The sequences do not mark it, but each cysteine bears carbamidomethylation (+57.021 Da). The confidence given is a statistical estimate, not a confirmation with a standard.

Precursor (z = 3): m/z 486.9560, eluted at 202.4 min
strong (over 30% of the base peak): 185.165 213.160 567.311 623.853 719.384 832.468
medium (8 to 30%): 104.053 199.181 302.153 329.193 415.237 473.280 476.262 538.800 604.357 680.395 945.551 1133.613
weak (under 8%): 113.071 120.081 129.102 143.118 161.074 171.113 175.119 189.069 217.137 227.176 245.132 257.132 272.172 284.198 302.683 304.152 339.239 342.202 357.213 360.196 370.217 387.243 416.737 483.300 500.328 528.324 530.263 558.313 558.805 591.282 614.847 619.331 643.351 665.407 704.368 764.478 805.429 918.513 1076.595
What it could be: {"VLIGMLLDKFGPR": 0.99}
Calculated monoisotopic mass: 1457.8428 Da; Explained intensity: 94%; Bond coverage: 12 of 12; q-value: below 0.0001; Residues the ladder does not order: none
Identified fragments: y11++ 623.85; a2 185.17; y10++ 567.31; b2 213.16; y7 832.47; y6 719.38; int. IGM 302.15; y8++ 473.28; y5 604.36; y12++ 680.40; y8 945.55; y9++ 538.80; y4 476.26; int. LI-CO 199.18; y10 1133.61; immonium M 104.05; y3 329.19; int. LIGM 415.24; int. GM 189.07; y7++ 416.74; int. IG 171.11; int. LI 227.18; int. LIG 284.20; int. GM-CO 161.07; y9 1076.60; int. ML-CO 217.14; int. IG-CO 143.12; y2 272.17; y1 175.12; y11-H2O++ 614.85; int. ML 245.13; int. LLD 342.20; y6++ 360.20; immonium F 120.08; y5++ 302.68; b9-H2O++ 483.30; int. LDK 357.21

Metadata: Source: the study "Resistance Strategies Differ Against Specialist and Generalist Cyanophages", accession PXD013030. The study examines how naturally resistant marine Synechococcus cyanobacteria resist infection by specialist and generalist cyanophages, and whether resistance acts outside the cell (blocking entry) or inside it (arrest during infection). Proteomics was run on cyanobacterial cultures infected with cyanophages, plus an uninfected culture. Conditions of this sample: organism: Synechococcus; treatment: cyanophage infection. Protease for the digest: trypsin. Instrument and fragmentation method: Q Exactive, HCD.